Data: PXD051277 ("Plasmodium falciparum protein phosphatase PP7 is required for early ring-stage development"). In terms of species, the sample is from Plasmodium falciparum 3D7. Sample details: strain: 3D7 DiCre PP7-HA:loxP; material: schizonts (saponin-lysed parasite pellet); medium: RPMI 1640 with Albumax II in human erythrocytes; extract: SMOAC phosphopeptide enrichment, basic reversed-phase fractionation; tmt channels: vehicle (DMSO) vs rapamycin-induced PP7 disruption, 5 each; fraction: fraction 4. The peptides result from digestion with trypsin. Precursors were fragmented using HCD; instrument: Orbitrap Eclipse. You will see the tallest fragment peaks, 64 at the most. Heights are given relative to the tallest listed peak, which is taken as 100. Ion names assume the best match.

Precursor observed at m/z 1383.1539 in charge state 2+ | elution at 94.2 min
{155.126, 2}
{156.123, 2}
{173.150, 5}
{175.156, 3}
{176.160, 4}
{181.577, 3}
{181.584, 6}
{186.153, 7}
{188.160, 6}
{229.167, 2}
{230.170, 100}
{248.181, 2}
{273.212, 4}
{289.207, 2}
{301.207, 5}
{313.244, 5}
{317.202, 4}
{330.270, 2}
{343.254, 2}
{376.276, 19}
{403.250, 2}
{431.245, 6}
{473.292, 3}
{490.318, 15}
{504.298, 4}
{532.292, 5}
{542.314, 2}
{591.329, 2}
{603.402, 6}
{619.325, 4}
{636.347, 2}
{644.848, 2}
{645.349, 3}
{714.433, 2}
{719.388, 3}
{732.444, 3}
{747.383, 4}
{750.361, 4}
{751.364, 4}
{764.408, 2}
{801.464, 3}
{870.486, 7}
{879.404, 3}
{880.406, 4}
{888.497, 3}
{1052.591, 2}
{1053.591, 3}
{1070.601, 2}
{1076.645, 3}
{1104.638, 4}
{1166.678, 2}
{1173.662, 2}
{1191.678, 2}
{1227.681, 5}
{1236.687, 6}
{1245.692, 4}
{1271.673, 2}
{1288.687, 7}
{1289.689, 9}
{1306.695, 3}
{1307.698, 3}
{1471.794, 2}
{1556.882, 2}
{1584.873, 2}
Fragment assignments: 376.28 y1; 490.32 y2; 603.40 y3; 732.44 y4; 317.20 b1; 431.25 b2; 532.29 b3; 619.33 b4; 747.38 b5; 1104.64 b6; 473.29 y2-NH3; 714.43 y4-H2O; 801.46 y5-H3PO4; 888.50 y6-H3PO4; 1173.66 b7-H3PO4; 1288.69 b8-H3PO4; 644.85 b8-H3PO4^2+; 289.21 a1; 403.25 a2; 504.30 a3; 591.33 a4; 719.39 a5; 1076.65 a6; 230.17 intact tag; 1289.69 b8-H3PO4 M+1
Proposed sequence: [TMT6plex]-SNTSQK[TMT6plex]S[Phospho]DIS[Phospho]ISS[Phospho]EINK[TMT6plex], likely / [TMT6plex]-SNTSQK[TMT6plex]SDIS[Phospho]IS[Phospho]S[Phospho]EINK[TMT6plex], unlikely / [TMT6plex]-SNTSQK[TMT6plex]S[Phospho]DIS[Phospho]IS[Phospho]SEINK[TMT6plex], unlikely
Taxon: Plasmodium falciparum